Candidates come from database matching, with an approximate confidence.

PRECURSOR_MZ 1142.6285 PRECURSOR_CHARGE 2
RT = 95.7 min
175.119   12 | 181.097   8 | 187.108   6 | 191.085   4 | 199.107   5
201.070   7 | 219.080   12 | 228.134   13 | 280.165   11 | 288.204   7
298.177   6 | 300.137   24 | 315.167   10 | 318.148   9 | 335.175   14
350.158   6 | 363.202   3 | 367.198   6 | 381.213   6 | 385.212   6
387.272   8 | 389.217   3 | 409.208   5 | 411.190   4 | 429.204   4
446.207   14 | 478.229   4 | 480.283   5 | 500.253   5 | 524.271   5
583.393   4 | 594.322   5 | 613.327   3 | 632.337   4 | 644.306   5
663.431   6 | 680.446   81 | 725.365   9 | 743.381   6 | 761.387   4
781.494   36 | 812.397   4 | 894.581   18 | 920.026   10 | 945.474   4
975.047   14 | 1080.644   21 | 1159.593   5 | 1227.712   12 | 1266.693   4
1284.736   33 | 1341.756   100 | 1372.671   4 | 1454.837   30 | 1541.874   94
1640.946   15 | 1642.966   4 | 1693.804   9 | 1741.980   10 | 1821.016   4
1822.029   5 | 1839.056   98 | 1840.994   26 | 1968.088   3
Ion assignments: {"175.119": "y1 +R", "288.204": "y2 +L", "387.272": "y3 +V", "583.393": "y5 +PV", "680.446": "y6 +P", "781.494": "y7 +T", "894.581": "y8 +I", "1080.644": "y9 +E(+57.02)", "1227.712": "y10 +F", "1284.736": "y11 +G", "1341.756": "y12 +G", "1454.837": "y13 +L", "1541.874": "y14 +S", "1640.946": "y15 +V", "1741.980": "y16 +T", "1839.056": "y17 +P", "920.026": "y17(2+)", "219.080": "b2 +MS", "318.148": "b3 +V", "446.207": "b4 +Q", "644.306": "b6 +PT", "743.381": "b7 +V", "1821.016": "y17-H2O", "1822.029": "y17-NH3", "975.047": "y18-H2O(2+)", "201.070": "b2-H2O", "300.137": "b3-H2O", "725.365": "b7-H2O", "812.397": "b8-H2O", "1372.671": "b13-H2O", "191.085": "a2", "181.097": "internal-PT-H2O", "187.108": "internal-SV", "199.107": "internal-PT", "228.134": "internal-VQ", "280.165": "internal-PTV-H2O", "298.177": "internal-PTV", "315.167": "internal-SVQ"}
Candidate: MSVQPTVSLGGFE(+57.02)ITPPVVLR
Chance of being right: 90%
Elemental formula: C103H170N26O30S
Intensity explained: 83%
Cleavages seen: 18 of 20
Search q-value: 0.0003
Protein match: Nucleophosmin (NPM1, P06748)
Organism: Homo sapiens
Order not fixed by the main ion series: M1-S2, P17-V18

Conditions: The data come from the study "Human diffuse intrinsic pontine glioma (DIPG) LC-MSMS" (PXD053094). The sample was obtained from Homo sapiens. The sample was digested using trypsin. MS/MS on Q Exactive HF, fragmentation by HCD.